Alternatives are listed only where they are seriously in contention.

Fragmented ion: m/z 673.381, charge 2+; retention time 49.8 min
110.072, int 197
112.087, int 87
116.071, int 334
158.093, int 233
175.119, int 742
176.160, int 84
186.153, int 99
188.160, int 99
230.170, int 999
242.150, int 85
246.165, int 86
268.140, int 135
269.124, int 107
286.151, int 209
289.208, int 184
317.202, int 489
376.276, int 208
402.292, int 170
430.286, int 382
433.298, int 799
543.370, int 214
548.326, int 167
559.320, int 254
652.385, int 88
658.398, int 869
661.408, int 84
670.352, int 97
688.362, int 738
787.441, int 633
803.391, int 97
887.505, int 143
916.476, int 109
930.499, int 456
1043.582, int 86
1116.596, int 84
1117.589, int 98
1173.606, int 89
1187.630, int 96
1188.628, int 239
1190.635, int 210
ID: (tmt)-SILDEE(me)LQR
Estimated confidence: 0.90
Next best: n/a
Calculated monoisotopic mass: 1344.7452 Da
Intensity explained: 67%
Backbone bonds with an ion: 8 of 8
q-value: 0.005
From protein: Plectin (Plec, Q9QXS1)
Species: Mus musculus
Measured neutral mass: 1344.747 Da
Assignments: 175.119 [y1] | 559.320 [y4] | 688.362 [y5] | 803.391 [y6] | 916.476 [y7] | 317.202 [b1] | 430.286 [b2] | 543.370 [b3] | 658.398 [b4] | 787.441 [b5] | 930.499 [b6] | 1043.582 [b7] | 158.093 [y1-NH3] | 286.151 [y2-NH3] | 670.352 [y5-H2O] | 289.208 [a1] | 402.292 [a2] | 242.150 [internal-LQ] | 112.087 [imm. R-NH3] | 230.170 [whole tag]

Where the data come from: Material from Mus musculus was analysed. Experimental condition: strain: C57BL/6 background; material: tibialis anterior muscle; health: mixed: healthy and Duchenne muscular dystrophy models; time: 80 weeks of age; multiplexed genotypes: wild type, mdx, mdx52 (3 mice each); fraction: IEF fraction 37. Peptides were generated by digestion with trypsin. Spectra from Q Exactive, fragmentation method HCD.